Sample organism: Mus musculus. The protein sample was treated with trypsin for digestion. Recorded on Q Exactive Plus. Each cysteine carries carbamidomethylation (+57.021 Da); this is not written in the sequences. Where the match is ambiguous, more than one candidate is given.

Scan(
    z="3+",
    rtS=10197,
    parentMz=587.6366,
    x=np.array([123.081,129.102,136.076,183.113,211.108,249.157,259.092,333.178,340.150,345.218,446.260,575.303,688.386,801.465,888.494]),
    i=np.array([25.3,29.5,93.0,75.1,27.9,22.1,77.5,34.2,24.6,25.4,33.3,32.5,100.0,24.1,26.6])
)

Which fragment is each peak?
333.178 = y3 +GEK; 446.260 = y4 +L; 575.303 = y5 +E; 688.386 = y6 +L; 801.465 = y7 +L; 888.494 = y8 +S; 211.108 = b2 +(-17.03)-QV; 340.150 = b3 +E; 129.102 = y1-18; 183.113 = a2; 259.092 = int EE; 136.076 = immonium Y

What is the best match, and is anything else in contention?
(-17.03)-QVEELYQSLLELGEK (99%)

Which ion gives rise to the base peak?
m/z 688.386 represents y6, namely the last 6 residues (LELGEK), charge 1+.

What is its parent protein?
Spectrin alpha chain, non-erythrocytic 1 (Sptan1, P16546), residues 1068 to 1082.

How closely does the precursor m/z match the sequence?
Calc. m/z 587.6366, error 0.0 ppm.

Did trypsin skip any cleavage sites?
No, none.